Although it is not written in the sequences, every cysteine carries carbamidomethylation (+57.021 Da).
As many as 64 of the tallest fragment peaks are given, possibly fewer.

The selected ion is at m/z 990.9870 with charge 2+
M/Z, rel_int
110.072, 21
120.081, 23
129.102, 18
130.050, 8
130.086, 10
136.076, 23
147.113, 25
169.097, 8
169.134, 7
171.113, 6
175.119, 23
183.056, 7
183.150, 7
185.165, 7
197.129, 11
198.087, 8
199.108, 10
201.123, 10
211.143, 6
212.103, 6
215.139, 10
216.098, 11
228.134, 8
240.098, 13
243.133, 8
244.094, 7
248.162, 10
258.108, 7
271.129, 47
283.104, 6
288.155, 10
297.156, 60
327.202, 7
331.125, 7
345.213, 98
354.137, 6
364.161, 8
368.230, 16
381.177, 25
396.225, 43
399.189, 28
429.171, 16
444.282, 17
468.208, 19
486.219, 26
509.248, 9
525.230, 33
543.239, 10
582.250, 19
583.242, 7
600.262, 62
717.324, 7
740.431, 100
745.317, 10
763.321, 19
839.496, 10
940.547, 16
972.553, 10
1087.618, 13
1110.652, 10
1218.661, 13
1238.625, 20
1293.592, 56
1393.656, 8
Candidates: {"[+27.9949]-IEQSGGYMFTVPAQVPTK": "fair"}
Precursor neutral mass: 1979.959 Da
Fragment assignments: 147.11 y1 +K, 248.16 y2 +T, 345.21 y3 +P, 444.28 y4 +V, 740.43 y7 +PAQ, 839.50 y8 +V, 940.55 y9 +T, 1087.62 y10 +F, 1218.66 y11 +M, 271.13 b2 +[+27.9949]-IE, 399.19 b3 +Q, 486.22 b4 +S, 543.24 b5 +G, 600.26 b6 +G, 763.32 b7 +Y, 129.10 y1-H2O, 130.09 y1-NH3, 327.20 y3-H2O, 381.18 b3-H2O, 468.21 b4-H2O, 525.23 b5-H2O, 582.25 b6-H2O, 583.24 b6-NH3, 745.32 b7-H2O, 243.13 a2, 169.10 int PA, 169.13 int VP-CO, 171.11 int PT-CO, 197.13 int VP, 198.09 int QS-H2O, 199.11 int PT, 201.12 int TV, 216.10 int QS, 228.13 int QV, 240.10 int EQ-H2O, 258.11 int EQ, 297.16 int PAQ, 396.23 int VPAQ, 120.08 immonium F, 136.08 immonium Y

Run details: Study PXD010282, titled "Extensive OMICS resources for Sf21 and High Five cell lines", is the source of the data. Species listed for the study: Spodoptera frugiperda and Trichoplusia ni. Sample details: strain: Sf21; material: cells; extract: tryptic peptides, high pH reversed-phase prefractionated; method: MaxQuant Andromeda peak list, HCD FTMS. The protease here was trypsin. Multiply charged fragments may be listed at their singly charged m/z, since the data were charge-deconvoluted.